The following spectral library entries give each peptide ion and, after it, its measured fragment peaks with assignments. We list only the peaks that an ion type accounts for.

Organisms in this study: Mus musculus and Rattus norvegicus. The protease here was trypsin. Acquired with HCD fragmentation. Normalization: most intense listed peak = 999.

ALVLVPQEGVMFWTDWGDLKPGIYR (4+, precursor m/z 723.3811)
101.071	210	imm Q
102.055	214	imm E
104.053	191	imm M
120.081	591	imm F
136.075	443	imm Y
157.133	599	a2
159.092	613	imm W
175.119	386	y1
185.128	574	b2
185.164	239	LV-CO internal
213.159	242	LV internal
226.119	421	PQ internal
284.196	819	b3
355.159	295	PQE internal
397.279	422	b4
412.182	225	PQEG internal
496.348	250	b5
588.307	260	y5-NH3
602.823	263	y10²⁺
605.341	999	y5
660.339	205	y11²⁺
710.859	436	y12²⁺
716.396	211	y6-NH3
803.901	525	y13²⁺
846.503	324	y7
877.426	294	y14²⁺
877.934	363	y14²⁺ isotope
907.512	227	b9
942.961	305	y15²⁺
944.501	215	y8-NH3
1018.556	410	y9
1204.638	286	y10
1420.693	175	y12
Conf.: 99%